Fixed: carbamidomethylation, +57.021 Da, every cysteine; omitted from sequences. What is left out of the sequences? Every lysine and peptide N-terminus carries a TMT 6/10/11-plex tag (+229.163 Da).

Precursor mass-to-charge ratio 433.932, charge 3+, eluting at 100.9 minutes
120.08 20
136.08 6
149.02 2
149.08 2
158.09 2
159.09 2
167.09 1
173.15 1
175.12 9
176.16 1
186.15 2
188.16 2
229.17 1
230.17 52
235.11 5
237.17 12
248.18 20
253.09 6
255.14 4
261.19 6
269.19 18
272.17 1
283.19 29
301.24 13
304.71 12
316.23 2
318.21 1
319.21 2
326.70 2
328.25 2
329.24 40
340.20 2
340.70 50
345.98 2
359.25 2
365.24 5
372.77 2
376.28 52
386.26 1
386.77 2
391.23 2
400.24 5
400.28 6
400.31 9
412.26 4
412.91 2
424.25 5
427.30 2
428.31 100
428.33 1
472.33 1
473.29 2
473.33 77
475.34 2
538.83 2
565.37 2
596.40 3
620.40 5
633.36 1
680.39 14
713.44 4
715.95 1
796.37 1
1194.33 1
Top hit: VVHDFPK
Assignment confidence: very strong
Chemical formula: C56[13C]8H100N12[15N]2O14
Calculated monoisotopic mass: 1298.7753 Da
Intensity explained: 74%
Bond coverage: 6 of 6
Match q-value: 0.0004
Protein match: STE20-related kinase adapter protein alpha (STRADA, Q7RTN6)
Residues: 229-235
Neutral mass: 1298.774 Da
Residues whose order the peaks leave open: none
Labelled peaks: 120.08 imm F; 230.17 intact tag; 237.17 y2(2+); 253.09 internal-HD; 283.19 b3(2+); 301.24 a1; 329.24 b1; 340.70 b4(2+); 359.25 y1-NH3; 376.28 y1; 400.31 a2; 428.31 b2; 473.33 y2; 565.37 b3; 620.40 y3; 680.39 b4

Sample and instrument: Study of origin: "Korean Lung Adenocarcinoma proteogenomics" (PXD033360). Species of origin: Homo sapiens. Recorded for this sample: material: lung tissue; clinical group: never-smoker lung adenocarcinoma without EGFR or ALK alteration; extract: tryptic peptides, high-pH reversed-phase fraction, global proteome; fraction: 6. Protease: trypsin. Setup: Q Exactive, HCD.